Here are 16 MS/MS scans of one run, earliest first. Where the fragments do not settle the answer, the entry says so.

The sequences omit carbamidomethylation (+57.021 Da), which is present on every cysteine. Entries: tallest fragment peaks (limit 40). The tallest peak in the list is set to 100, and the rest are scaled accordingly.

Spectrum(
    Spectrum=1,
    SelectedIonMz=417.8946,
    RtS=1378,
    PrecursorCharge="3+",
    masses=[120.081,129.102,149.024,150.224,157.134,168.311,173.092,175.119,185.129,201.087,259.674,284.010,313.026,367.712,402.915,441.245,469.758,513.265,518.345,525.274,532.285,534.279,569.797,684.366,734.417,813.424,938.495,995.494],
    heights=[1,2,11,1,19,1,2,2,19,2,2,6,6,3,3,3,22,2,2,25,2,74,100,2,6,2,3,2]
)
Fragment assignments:
- y10++, 569.797
- y9++, 534.279
- y9-H2O++, 525.274
- y8++, 469.758
- b2, 185.129
- a2, 157.134
- y6, 734.417
- y7++, 441.245
- y6++, 367.712
- y4, 518.345
- y1, 175.119
- int(AE), 201.087
- y4++, 259.674
- int(AE-CO), 173.092
- F immonium, 120.081
Leading candidate: IAEGFSESKKR
P(correct): 99%
Close rivals: n/a
Monoisotopic mass: 1250.6619 Da | Precursor error: +0.1 ppm | Taxon: Homo sapiens

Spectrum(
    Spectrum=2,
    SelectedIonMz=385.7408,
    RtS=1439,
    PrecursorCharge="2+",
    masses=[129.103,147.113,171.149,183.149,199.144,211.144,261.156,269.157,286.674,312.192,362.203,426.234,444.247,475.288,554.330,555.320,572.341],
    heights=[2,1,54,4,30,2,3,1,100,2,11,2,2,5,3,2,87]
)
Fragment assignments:
- y5++, 286.674
- y5, 572.341
- a2, 171.149
- b2, 199.144
- y3, 362.203
- y4, 475.288
- int(PI-CO), 183.149
- y2, 261.156
- y5-H2O, 554.330
- y1-H2O, 129.103
- int(PITN), 426.234
- int(PI), 211.144
- y5-NH3, 555.320
- int(PIT), 312.192
- y1, 147.113
Leading candidate: VVPITNK
P(correct): 99%
Close rivals: n/a
Monoisotopic mass: 769.4698 Da | Precursor error: -3.6 ppm | Taxon: Homo sapiens

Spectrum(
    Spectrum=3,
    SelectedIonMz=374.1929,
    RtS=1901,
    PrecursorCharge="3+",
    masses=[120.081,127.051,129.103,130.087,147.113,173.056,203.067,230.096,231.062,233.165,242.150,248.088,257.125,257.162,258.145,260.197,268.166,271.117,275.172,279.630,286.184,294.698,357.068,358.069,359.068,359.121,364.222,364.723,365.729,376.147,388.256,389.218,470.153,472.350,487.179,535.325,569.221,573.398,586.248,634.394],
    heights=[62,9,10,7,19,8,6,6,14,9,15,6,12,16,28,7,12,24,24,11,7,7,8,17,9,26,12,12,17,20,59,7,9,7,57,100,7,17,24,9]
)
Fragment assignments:
- y4, 535.325
- F immonium, 120.081
- y3, 388.256
- b4, 487.179
- y2-NH3, 258.145
- b3, 359.121
- y2, 275.172
- b5, 586.248
- y1, 147.113
- y2-H2O, 257.162
- int(IQ), 242.150
- b2, 231.062
- int(QQ), 257.125
- y4++, 268.166
- y1-H2O, 129.103
- b4-NH3, 470.153
- y5, 634.394
- y1-NH3, 130.087
- b5-NH3, 569.221
- int(FIQ), 389.218
- a2, 203.067
Leading candidate: DDQQVFIQK
P(correct): 99%
Close rivals: n/a
Monoisotopic mass: 1119.5560 Da | Precursor error: +0.7 ppm

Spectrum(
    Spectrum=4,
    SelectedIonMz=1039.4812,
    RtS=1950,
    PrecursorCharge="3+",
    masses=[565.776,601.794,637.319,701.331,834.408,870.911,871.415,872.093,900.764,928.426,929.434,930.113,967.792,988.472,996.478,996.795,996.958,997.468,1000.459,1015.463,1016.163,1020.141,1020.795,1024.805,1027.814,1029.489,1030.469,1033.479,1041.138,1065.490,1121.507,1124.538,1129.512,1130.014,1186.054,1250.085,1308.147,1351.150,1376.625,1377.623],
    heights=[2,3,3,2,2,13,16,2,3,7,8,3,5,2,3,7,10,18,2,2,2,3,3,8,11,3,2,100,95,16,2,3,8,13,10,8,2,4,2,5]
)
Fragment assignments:
- precursor-H2O+++, 1033.479
- y17++ isotope, 997.468
- y18++, 1065.490
- y15++ isotope, 871.415
- y19++ isotope, 1130.014
- y15++, 870.911
- y17++, 996.958
- y20++, 1186.054
- y19++, 1129.512
- y21++, 1250.085
- y16++, 928.426
- b10, 1124.538
- y8, 1029.489
- b12, 1376.625
- y12++, 701.331
- y9++, 565.776
Leading candidate: ESNSSLQLQHHDTTHEAATYGSMRPYR
P(correct): 90%
Close rivals: n/a
Monoisotopic mass: 3115.4166 Da | Precursor error: +1.7 ppm | Taxon: Homo sapiens

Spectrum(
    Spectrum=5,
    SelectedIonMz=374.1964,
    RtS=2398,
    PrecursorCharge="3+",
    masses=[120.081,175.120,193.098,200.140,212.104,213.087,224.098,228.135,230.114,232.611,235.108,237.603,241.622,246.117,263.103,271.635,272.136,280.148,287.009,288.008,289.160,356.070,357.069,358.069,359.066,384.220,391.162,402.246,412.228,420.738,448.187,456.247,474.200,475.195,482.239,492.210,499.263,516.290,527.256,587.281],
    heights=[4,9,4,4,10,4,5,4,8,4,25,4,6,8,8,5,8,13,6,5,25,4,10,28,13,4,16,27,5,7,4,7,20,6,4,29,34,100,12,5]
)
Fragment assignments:
- y4, 516.290
- y4-NH3, 499.263
- b4, 492.210
- y3, 402.246
- y2, 289.160
- a2, 235.108
- b4-H2O, 474.200
- b3, 391.162
- int(QT-H2O), 212.104
- y1, 175.120
- y2-NH3, 272.136
- int(QT), 230.114
- b2, 263.103
- y7-H2O++, 420.738
- b5-H2O, 587.281
- int(IN-CO), 200.140
- F immonium, 120.081
- int(IN), 228.135
Leading candidate: DFQTINLNR
P(correct): 99%
Close rivals: n/a
Monoisotopic mass: 1119.5673 Da | Precursor error: +0.1 ppm | Taxon: Homo sapiens

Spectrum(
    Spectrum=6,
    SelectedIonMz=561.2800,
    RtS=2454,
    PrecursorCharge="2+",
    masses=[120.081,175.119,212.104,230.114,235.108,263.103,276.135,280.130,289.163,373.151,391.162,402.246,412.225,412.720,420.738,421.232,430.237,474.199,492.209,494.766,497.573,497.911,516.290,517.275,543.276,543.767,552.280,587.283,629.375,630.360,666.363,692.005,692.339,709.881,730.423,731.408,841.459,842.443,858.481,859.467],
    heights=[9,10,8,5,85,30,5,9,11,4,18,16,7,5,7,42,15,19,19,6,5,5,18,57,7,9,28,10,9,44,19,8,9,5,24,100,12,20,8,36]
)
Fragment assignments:
- y6, 731.408
- a2, 235.108
- y4, 517.275
- y5, 630.360
- y7-H2O++, 421.232
- y7, 859.467
- b2, 263.103
- precursor-H2O++, 552.280
- y7-NH3, 842.443
- b4, 492.209
- b4-H2O, 474.199
- b3, 391.162
- y3, 402.246
- y7++, 430.237
- y7-H2O, 841.459
- y2, 289.163
- b5-H2O, 587.283
- y1, 175.119
- F immonium, 120.081
- int(QT-H2O), 212.104
- y8-H2O++, 494.766
- int(QT), 230.114
- int(FQ), 276.135
- b3-H2O, 373.151
Leading candidate: DFQTIN(+0.98)LNR
P(correct): 90%
Close rivals: n/a
Monoisotopic mass: 1120.5513 Da | Precursor error: -5.2 ppm | Taxon: Homo sapiens

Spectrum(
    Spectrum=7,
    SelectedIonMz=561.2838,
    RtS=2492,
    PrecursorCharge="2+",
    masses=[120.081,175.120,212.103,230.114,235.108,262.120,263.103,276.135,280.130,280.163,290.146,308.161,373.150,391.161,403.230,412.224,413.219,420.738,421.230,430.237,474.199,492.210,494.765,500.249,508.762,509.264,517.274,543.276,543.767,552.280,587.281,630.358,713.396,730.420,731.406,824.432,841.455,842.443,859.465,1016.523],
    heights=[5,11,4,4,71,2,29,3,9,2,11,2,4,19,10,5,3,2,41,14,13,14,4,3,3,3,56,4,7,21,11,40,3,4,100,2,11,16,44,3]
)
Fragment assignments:
- y6, 731.406
- a2, 235.108
- y4, 517.274
- y7, 859.465
- y7-H2O++, 421.230
- y5, 630.358
- b2, 263.103
- precursor-H2O++, 552.280
- b3, 391.161
- y7-NH3, 842.443
- b4, 492.210
- y7++, 430.237
- b4-H2O, 474.199
- y2, 290.146
- y1, 175.120
- y7-H2O, 841.455
- b5-H2O, 587.281
- y3, 403.230
- F immonium, 120.081
- b3-H2O, 373.150
- int(QT), 230.114
- int(QT-H2O), 212.103
- y8-H2O++, 494.765
- y4-NH3, 500.249
- int(FQ), 276.135
- y6-H2O, 713.396
Leading candidate: DFQTINLN(+0.98)R
P(correct): 99%
Close rivals: n/a
Monoisotopic mass: 1120.5513 Da | Precursor error: +1.6 ppm | Taxon: Homo sapiens

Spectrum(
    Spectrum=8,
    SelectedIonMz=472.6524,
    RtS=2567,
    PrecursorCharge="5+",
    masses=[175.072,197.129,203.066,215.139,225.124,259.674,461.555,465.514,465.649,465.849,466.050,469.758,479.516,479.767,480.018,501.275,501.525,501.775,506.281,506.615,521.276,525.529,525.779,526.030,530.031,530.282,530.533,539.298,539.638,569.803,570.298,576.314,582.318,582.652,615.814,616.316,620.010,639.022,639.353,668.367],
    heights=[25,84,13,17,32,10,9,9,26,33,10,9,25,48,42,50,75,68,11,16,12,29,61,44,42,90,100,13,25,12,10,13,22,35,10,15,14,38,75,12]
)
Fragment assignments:
- y17+++ isotope, 639.353
- y17+++, 639.022
- y15+++ isotope, 582.652
- b2-H2O, 225.124
- y15+++, 582.318
- a2, 215.139
- y13+++ isotope, 506.615
- y16+++, 620.010
- y14+++, 539.298
- y10++, 569.803
- y13+++, 506.281
- y4++, 259.674
- y8++, 469.758
Leading candidate: ELDSGLEVHKIAEGFSESKKR
P(correct): 90%
Close rivals: n/a
Monoisotopic mass: 2358.2179 Da | Precursor error: +3.2 ppm | Taxon: Homo sapiens

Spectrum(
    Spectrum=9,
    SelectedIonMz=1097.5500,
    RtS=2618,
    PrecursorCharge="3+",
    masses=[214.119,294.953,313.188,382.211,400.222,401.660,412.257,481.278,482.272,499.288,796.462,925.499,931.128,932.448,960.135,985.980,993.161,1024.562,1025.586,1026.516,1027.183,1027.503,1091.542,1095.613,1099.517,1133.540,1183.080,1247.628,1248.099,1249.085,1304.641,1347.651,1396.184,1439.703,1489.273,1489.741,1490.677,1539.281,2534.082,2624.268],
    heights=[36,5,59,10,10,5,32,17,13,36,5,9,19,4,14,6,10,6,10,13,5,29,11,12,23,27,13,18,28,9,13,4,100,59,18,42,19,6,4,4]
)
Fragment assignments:
- y28++, 1396.184
- b3, 313.188
- y29++, 1439.703
- b5, 499.288
- b2, 214.119
- b4, 412.257
- y9, 1027.503
- y23++, 1133.540
- b5-H2O, 481.278
- y24++, 1183.080
- b11, 1095.613
- precursor-NH3+++, 1091.542
- int(NVVS), 400.222
- y30+++, 993.161
- b9, 925.499
- b10, 1024.562
- b8, 796.462
- y27++, 1347.651
Leading candidate: VNVVSPSLEVAPGAGQGASSSRPDPEPLEEGTR via the M+1 peak
P(correct): 90%
Close rivals: n/a
Monoisotopic mass: 3288.6222 Da | Taxon: Homo sapiens

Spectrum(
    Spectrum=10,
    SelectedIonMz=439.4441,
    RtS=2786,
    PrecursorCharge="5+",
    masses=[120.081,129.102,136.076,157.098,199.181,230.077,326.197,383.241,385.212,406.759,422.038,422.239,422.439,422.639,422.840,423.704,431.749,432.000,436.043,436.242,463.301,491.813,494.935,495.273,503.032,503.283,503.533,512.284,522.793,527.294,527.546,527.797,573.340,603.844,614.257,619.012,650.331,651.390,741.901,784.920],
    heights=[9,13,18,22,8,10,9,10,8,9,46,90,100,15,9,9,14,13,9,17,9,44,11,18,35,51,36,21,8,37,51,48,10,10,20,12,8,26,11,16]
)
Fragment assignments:
- y19^5 2nd isotope, 422.439
- y19^5 isotope, 422.239
- y19^5, 422.038
- a2, 157.098
- y4, 512.284
- y13+++ isotope, 495.273
- precursor-NH3^5 isotope, 436.242
- b15++, 784.920
- y19^5 3rd isotope, 422.639
- y1-H2O, 129.102
- y13+++, 494.935
- y13++, 741.901
- y3, 383.241
- precursor-NH3^5, 436.043
- y7++, 385.212
Leading candidate: SPGVEIKSLRELDSGLEVHK
P(correct): 90%
Close rivals: n/a
Monoisotopic mass: 2192.1801 Da | Precursor error: +1.8 ppm | Taxon: Homo sapiens

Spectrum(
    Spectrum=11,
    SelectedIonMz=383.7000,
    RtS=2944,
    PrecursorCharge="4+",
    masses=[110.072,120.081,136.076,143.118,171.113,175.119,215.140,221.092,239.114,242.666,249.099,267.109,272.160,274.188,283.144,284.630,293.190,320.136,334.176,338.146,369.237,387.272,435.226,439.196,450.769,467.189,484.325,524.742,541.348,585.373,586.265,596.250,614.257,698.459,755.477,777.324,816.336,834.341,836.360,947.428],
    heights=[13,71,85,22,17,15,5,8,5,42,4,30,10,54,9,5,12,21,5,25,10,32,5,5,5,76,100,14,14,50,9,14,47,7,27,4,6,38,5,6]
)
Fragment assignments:
- y4, 484.325
- Y immonium, 136.076
- b4, 467.189
- F immonium, 120.081
- y2, 274.188
- y5, 585.373
- b5, 614.257
- y4++, 242.666
- b7, 834.341
- y3, 387.272
- b2, 267.109
- y7, 755.477
- b3, 338.146
- int(GI-CO), 143.118
- b3-H2O, 320.136
- int(GI), 171.113
- y1, 175.119
- b9++, 524.742
- b5-H2O, 596.250
- H immonium, 110.072
- y5++, 293.190
- int(GIT), 272.160
- y7-H2O++, 369.237
- a5, 586.265
- int(YG), 221.092
- y6, 698.459
- b7-H2O, 816.336
- b8, 947.428
- int(YGI), 334.176
- int(IT), 215.140
- int(YGIT), 435.226
- a4, 439.196
- y8-H2O++, 450.769
- a2, 239.114
- b6, 777.324
- b2-H2O, 249.099
Leading candidate: HEAEFYGITPLVR
P(correct): 90%
Close rivals: n/a
Monoisotopic mass: 1530.7831 Da | Precursor error: -7.9 ppm | Taxon: Homo sapiens

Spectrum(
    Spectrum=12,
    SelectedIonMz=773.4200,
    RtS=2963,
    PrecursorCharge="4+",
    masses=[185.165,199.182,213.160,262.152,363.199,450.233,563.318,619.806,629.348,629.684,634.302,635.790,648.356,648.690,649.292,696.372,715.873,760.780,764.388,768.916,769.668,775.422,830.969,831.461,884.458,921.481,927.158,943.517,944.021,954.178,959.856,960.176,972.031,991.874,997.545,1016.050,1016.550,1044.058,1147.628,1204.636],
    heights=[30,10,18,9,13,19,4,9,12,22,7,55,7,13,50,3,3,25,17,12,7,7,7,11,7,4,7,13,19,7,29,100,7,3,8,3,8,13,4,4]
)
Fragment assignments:
- a2, 185.165
- y26+++, 959.856
- y16+++ isotope, 629.684
- y16++ isotope, 944.021
- b2, 213.160
- y19++, 1044.058
- y17+++ isotope, 648.690
- y16++, 943.517
- precursor-NH3++++, 768.916
- y16+++, 629.348
- y27+++, 997.545
- y17+++, 648.356
- y14++, 830.969
- y17++, 972.031
- b12, 1204.636
- b11, 1147.628
- y19+++, 696.372
Leading candidate: VIVQHPETVGSGPQLFQTFTVHRSPVTK via the M+1 peak
P(correct): 60%
Close rivals: n/a

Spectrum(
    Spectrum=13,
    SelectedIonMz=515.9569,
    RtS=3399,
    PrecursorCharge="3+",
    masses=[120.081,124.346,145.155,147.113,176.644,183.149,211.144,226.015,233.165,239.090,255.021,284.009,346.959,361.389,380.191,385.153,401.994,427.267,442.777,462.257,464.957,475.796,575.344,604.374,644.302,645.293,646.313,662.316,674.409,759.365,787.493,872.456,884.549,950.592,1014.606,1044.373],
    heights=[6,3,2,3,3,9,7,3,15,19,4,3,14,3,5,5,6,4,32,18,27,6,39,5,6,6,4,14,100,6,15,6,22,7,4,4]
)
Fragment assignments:
- y6, 674.409
- y5, 575.344
- y8++, 442.777
- y8, 884.549
- y4, 462.257
- y7, 787.493
- a2, 233.165
- b6, 662.316
- int(PI-CO), 183.149
- int(PI), 211.144
- b6-H2O, 644.302
- b7, 759.365
- F immonium, 120.081
- b6-NH3, 645.293
- b8, 872.456
- y1, 147.113
Leading candidate: LFNGTEPIVLDSLK
P(correct): 90%
Close rivals: n/a
Monoisotopic mass: 1544.8450 Da | Precursor error: +2.5 ppm | Taxon: Homo sapiens

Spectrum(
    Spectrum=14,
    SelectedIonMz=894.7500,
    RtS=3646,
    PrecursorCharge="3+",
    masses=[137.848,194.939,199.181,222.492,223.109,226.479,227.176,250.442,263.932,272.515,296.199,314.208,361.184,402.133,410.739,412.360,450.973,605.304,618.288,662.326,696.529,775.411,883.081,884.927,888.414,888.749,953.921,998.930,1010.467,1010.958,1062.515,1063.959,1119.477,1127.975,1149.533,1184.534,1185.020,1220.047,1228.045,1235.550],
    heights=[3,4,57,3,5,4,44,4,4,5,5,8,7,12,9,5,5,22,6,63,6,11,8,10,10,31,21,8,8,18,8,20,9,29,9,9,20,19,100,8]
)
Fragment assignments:
- y23++, 1228.045
- y6, 662.326
- a2, 199.181
- b2, 227.176
- precursor-NH3+++, 888.749
- y21++, 1127.975
- y5, 605.304
- b18++, 953.921
- y7, 775.411
- precursor-H2O+++, 888.414
- y22++, 1184.534
- y21-NH3++, 1119.477
- b19++, 1010.467
- b3, 314.208
- y12, 1235.550
- y19++, 998.930
- y3, 361.184
- y12++, 618.288
- b3-H2O, 296.199
Leading candidate: ILSLEETESHGSYSSGNDIGPFGER via the M+1 peak
P(correct): 90%
Close rivals: n/a
Monoisotopic mass: 2680.2253 Da | Taxon: Homo sapiens

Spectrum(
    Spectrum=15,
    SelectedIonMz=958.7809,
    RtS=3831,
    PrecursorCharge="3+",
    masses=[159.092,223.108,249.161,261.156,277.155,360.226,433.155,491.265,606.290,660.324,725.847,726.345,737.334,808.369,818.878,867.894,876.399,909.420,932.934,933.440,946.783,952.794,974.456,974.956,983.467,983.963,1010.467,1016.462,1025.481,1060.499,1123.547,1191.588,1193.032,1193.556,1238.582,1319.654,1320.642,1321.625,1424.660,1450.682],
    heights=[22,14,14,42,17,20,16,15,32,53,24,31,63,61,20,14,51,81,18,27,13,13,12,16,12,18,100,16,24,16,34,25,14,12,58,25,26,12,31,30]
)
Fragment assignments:
- y9, 1010.467
- y8, 909.420
- y6, 737.334
- y7, 808.369
- y11, 1238.582
- b12++, 660.324
- b15++, 876.399
- y2, 261.156
- y10, 1123.547
- y5, 606.290
- y12, 1424.660
- b13++ isotope, 726.345
- b13, 1450.682
- y16-H2O++, 933.440
- b12, 1319.654
- b11, 1191.588
- b13++, 725.847
- b18-NH3++, 1025.481
- W immonium, 159.092
- y3, 360.226
- b14++, 818.878
- b16++, 932.934
- b17++ isotope, 983.963
- b2, 277.155
- b17-NH3++, 974.956
- b10-H2O, 1060.499
- int(MWD), 433.155
- y4, 491.265
- a2, 249.161
- b15-NH3++, 867.894
- b17++, 983.467
Leading candidate: YLFTGHTNGSIQMWDLTTAMDMVNK
P(correct): 99%
Close rivals: n/a
Monoisotopic mass: 2873.3187 Da | Precursor error: +0.8 ppm | Taxon: Homo sapiens

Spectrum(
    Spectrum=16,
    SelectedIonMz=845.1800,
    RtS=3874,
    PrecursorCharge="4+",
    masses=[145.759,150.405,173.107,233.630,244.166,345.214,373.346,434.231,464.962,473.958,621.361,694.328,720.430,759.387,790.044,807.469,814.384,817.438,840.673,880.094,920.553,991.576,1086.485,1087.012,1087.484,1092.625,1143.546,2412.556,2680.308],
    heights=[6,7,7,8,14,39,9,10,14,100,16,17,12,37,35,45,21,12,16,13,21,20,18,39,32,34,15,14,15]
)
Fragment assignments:
- y7, 807.469
- y3, 345.214
- y10, 1092.625
- y8, 920.553
- y9, 991.576
- b19++, 1086.485
- precursor-NH3++++, 840.673
- y5, 621.361
- y2, 244.166
- y6, 720.430
- y3++, 173.107
Leading candidate: MKDNDLLVTELYHDPSNDAITALSVYLTPK via the M+1 peak
P(correct): 35%
Close rivals: MKDN(+0.98)DLLVTELYHDPSNDAITALSVYLTPK, probability 25%; MKDNDLLVTELYHDPSN(+0.98)DAITALSVYLTPK, probability 25%
Taxon: Homo sapiens

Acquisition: Origin (species): Homo sapiens. Protein cleavage by trypsin. Frag. method: HCD.